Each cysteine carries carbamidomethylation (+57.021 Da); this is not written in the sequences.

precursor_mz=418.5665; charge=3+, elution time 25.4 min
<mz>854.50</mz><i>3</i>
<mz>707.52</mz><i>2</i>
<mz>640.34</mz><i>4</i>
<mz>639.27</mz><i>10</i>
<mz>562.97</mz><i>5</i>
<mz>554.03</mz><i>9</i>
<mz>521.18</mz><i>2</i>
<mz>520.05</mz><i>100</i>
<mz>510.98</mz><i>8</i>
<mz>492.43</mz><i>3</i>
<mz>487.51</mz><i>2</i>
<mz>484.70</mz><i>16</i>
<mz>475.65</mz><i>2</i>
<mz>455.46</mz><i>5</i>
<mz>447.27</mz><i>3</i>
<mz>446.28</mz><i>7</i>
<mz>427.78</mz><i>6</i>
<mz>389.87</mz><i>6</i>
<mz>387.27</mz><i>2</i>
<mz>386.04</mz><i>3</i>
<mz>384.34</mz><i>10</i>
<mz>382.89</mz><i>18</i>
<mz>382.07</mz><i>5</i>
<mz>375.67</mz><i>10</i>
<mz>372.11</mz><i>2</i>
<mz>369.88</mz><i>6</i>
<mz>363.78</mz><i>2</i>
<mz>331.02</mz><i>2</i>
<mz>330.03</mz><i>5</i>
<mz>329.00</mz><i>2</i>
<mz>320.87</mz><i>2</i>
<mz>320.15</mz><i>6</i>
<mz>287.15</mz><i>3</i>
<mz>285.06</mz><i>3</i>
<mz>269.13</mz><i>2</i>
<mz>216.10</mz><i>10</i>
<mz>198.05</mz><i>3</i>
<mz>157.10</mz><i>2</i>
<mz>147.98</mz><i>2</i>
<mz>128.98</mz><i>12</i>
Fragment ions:
ion	m/z
y1 +E	147.98
y2 +H	285.06
y5 +PKE	639.27
y5(2+)	320.15
y6(2+) +K	384.34
y7 +S	854.50
y7(2+)	427.78
y8(2+) +I	484.70
y9(2+) +A	520.05
b2 +SK	216.10
b3 +A	287.15
b5 +IS	487.51
b10(2+)	554.03
y9-H2O(2+)	510.98
b2-H2O	198.05
b3-H2O	269.13
y6-NH3(2+) or y6-H2O(2+)	375.67
y5 13C	640.34
Peptide: SKAISKPKEHE, secure
Mods: none; Formula: C54H92N16O18; Precursor mass error: +0.1 ppm; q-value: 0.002; Protein: Long-chain-fatty-acid--CoA ligase 1 (lcf1, O60135); Position in protein: 5-15; Measured neutral mass: 1252.678 Da

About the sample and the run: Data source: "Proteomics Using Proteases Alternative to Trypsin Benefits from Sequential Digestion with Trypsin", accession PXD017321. Source organism: Schizosaccharomyces pombe OY26. Sample conditions: strain: oy26; material: whole cell lysate; extract: in-gel digest with GluC. Proteolysis: Glu-C. Instrument = LTQ Orbitrap Elite; fragmentation = CID. Fragment m/z values are accurate only to about 0.5.